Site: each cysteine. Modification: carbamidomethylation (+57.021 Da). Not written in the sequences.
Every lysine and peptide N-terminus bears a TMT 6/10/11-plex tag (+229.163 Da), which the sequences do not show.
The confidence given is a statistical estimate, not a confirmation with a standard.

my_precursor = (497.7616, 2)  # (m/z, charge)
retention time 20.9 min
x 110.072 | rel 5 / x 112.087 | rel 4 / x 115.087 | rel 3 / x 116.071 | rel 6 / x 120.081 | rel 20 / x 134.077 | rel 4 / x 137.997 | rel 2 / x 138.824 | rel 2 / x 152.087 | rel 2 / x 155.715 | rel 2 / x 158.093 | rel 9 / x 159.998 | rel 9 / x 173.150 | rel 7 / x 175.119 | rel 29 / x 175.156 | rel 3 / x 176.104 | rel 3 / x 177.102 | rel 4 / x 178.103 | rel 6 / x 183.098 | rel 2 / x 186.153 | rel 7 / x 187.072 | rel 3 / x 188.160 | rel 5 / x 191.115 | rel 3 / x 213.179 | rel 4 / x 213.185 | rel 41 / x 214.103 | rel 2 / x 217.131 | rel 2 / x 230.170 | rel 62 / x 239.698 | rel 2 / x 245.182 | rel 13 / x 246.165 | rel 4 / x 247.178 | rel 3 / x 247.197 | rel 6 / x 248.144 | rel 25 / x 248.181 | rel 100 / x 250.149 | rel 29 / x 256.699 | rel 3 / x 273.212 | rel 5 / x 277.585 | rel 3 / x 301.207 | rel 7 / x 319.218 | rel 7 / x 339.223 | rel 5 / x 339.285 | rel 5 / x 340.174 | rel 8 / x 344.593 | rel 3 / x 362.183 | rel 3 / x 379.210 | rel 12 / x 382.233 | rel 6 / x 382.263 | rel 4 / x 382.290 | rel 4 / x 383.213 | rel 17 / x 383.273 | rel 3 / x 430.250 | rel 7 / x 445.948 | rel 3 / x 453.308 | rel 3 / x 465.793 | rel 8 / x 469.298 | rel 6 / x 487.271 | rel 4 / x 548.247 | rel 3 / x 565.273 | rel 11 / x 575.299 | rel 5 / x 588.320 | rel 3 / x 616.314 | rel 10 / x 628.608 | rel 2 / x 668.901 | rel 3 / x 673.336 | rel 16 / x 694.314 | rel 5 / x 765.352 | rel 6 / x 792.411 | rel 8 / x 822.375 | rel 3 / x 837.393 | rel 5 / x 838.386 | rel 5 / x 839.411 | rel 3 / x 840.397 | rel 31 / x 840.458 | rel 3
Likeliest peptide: AEGEGFR
Assignment confidence: 99%
Other contenders: none in contention
Mods: only the fixed ones; Theoretical neutral mass: 993.5082 Da; Mass error: +0.4 ppm; Intensity explained: 31%; Measured neutral mass: 993.509 Da; Stretches of unproven order: none
Peak assignments:
- y1, 175.119
- y3, 379.210
- y5, 565.273
- y6, 694.314
- b1, 301.207
- b2, 430.250
- b3, 487.271
- b4, 616.314
- b5, 673.336
- y1-NH3, 158.093
- y3-NH3, 362.183
- y5-NH3, 548.247
- a1, 273.212
- a4, 588.320
- imm R-NH3, 112.087
- imm F, 120.081
- cleaved tag, 230.170

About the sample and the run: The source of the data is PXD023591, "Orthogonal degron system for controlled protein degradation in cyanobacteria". Taxon: Synechococcus elongatus PCC 7942 = FACHB-805. The study installs and optimizes an orthogonal degron system for inducible, controlled protein degradation in the cyanobacterium Synechococcus elongatus PCC 7942. Proteome-wide effects were assessed by TMT-labelled quantitative proteomics comparing uninduced cultures with cultures induced for 2 h and 4 h, three replicates each, all multiplexed in one run. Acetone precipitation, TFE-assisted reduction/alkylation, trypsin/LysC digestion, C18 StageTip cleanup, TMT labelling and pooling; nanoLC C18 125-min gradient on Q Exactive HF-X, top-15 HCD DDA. Sample details: strain: PCC 7942; method: TMT labelling, nanoLC-MS/MS Q Exactive HF-X, HCD DDA; mixed conditions: uninduced, 2 h induced, 4 h induced degron system (3 replicates each). The peptides result from digestion with trypsin.